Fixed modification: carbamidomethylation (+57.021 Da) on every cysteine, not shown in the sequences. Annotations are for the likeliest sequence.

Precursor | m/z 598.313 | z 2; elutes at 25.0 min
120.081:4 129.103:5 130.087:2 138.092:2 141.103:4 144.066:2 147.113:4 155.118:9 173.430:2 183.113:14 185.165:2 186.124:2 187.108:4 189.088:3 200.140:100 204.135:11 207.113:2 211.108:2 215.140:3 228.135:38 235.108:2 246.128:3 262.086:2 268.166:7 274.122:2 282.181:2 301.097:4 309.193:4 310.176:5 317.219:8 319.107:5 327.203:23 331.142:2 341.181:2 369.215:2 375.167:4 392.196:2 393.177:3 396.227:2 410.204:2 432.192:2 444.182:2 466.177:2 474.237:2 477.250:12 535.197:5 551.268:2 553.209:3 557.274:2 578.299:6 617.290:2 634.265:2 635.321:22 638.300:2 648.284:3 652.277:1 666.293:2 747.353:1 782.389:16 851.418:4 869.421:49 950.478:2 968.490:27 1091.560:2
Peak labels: 147.113 = y_1 +K | 204.135 = y_2 +G | 317.219 = y_3 +I | 477.250 = y_4 +C | 578.299 = y_5 +T | 635.321 = y_6 +G | 782.389 = y_7 +F | 869.421 = y_8 +S | 968.490 = y_9 +V | 228.135 = b_2 +NL | 327.203 = b_3 +V | 129.103 = y_1-H2O | 130.087 = y_1-NH3 | 186.124 = y_2-H2O | 187.108 = y_2-NH3 | 851.418 = y_8-H2O | 950.478 = y_9-H2O | 211.108 = b_2-NH3 | 309.193 = b_3-H2O | 310.176 = b_3-NH3 | 396.227 = b_4-H2O | 200.140 = a_2 | 207.113 = int SF-CO | 235.108 = int SF | 246.128 = int CI-CO | 262.086 = int TC | 274.122 = int CI | 301.097 = int GTC-H2O | 319.107 = int GTC | 331.142 = int CIG | 393.177 = int SFGT | 432.192 = int GTCI | 466.177 = int FGTC | 120.081 = immonium F
Leading candidate: NLVSFGTCIGK (confidence 0.99)
Modifications: only the fixed ones
Matched intensity: 80%
Bonds covered: 9 of 10
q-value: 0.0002
Measured neutral mass: 1194.611 Da
Order taken from the database: N1-L2

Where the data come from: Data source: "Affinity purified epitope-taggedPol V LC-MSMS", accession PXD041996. The biological material was derived from Arabidopsis thaliana. Anti-FLAG affinity purification of Pol V from T87 cells, anion exchange, filter-aided urea/IAA processing, trypsin digestion; C18 nanoLC 60 min gradient, Q Exactive data-dependent top 10 HCD. Sample details: strain: T87 cell line; material: cultured cells; genotype: stably expressing 3xFLAG-10xHis-NRPE1 and GFP; extract: anti-FLAG affinity purified Pol V complex; medium: JPL3 medium. Digested with trypsin. Instrument: Q Exactive, HCD.